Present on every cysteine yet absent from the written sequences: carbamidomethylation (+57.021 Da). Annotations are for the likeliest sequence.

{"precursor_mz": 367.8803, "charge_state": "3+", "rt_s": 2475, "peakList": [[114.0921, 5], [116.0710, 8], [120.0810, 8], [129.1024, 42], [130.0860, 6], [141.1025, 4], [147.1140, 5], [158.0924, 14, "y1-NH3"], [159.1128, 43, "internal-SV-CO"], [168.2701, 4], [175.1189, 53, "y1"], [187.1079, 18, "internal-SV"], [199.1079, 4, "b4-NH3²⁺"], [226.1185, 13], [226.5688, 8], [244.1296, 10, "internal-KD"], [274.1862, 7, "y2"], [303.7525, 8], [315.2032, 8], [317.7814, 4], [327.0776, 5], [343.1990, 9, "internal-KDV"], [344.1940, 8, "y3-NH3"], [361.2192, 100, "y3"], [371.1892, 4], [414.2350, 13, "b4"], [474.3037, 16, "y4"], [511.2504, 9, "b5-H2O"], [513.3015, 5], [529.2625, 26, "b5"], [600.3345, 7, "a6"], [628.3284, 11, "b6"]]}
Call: DGIKDVISVR (near certain)
Modified residues: none
Formula: C47H84N14O16
Mass error: +0.1 ppm
Matched intensity: 72%
Cleavages seen: 6 of 9
Source protein: GH20802p (Dmel\CG2233, Q9W3L4)
Residues: 104-113
Stretches of unproven order: D1-K4

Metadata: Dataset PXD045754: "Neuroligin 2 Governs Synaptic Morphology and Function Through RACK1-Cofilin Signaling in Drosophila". organism=Drosophila melanogaster. The proteins underwent trypsin digestion. Mass spectrometer: Q Exactive. Fragmentation method: HCD.